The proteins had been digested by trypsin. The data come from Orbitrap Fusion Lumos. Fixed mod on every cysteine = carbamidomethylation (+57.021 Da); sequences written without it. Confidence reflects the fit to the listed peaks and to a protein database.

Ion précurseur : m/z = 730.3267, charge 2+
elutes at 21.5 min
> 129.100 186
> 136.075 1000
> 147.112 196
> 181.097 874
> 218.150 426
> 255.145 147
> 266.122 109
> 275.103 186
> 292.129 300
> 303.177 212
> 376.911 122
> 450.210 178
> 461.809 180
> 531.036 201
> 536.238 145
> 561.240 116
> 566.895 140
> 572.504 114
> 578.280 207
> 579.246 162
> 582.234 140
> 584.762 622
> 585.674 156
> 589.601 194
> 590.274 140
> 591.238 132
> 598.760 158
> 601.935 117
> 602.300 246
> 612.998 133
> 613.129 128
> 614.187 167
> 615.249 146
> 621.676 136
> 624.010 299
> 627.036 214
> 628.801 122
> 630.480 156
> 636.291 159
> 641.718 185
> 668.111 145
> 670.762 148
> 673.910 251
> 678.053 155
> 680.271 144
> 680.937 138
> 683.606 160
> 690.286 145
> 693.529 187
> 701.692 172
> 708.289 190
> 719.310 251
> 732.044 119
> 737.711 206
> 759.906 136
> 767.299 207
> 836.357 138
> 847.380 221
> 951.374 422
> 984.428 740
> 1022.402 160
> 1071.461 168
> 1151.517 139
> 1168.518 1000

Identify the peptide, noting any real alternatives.
YQPSHQEEQDAK, probability 99%

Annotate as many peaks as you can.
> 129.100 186 [y(1)-H2O+]
> 136.075 1000 [Imm-Y]
> 147.112 196 [y(1)+]
> 181.097 874 [?]
> 218.150 426 [y(2)+]
> 255.145 147 [?]
> 266.122 109 [?]
> 275.103 186 [b(2)-NH3+]
> 292.129 300 [b(2)+]
> 303.177 212 [?]
> 376.911 122 [?]
> 450.210 178 [int. QPSH]
> 461.809 180 [?]
> 531.036 201 [?]
> 536.238 145 [y(9)++]
> 561.240 116 [?]
> 566.895 140 [?]
> 572.504 114 [?]
> 578.280 207 [?]
> 579.246 162 [int. PSHQE]
> 582.234 140 [?]
> 584.762 622 [y(10)++]
> 585.674 156 [?]
> 589.601 194 [?]
> 590.274 140 [y(5)+]
> 591.238 132 [?]
> 598.760 158 [?]
> 601.935 117 [?]
> 602.300 246 [?]
> 612.998 133 [?]
> 613.129 128 [?]
> 614.187 167 [?]
> 615.249 146 [?]
> 621.676 136 [?]
> 624.010 299 [?]
> 627.036 214 [?]
> 628.801 122 [?]
> 630.480 156 [?]
> 636.291 159 [?]
> 641.718 185 [?]
> 668.111 145 [?]
> 670.762 148 [?]
> 673.910 251 [?]
> 678.053 155 [?]
> 680.271 144 [?]
> 680.937 138 [?]
> 683.606 160 [?]
> 690.286 145 [?]
> 693.529 187 [?]
> 701.692 172 [?]
> 708.289 190 [int. PSHQEE]
> 719.310 251 [y(6)+]
> 732.044 119 [?]
> 737.711 206 [?]
> 759.906 136 [?]
> 767.299 207 [?]
> 836.357 138 [?]
> 847.380 221 [y(7)+]
> 951.374 422 [?]
> 984.428 740 [y(8)+]
> 1022.402 160 [?]
> 1071.461 168 [y(9)+]
> 1151.517 139 [?]
> 1168.518 1000 [y(10)+]

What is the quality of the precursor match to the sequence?
Taking 730.3260 as the calculated m/z, the error equals +0.9 ppm.

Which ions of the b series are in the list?
b2.

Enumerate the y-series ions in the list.
y1, y2, y5, y6, y7, y8, y9 and y10.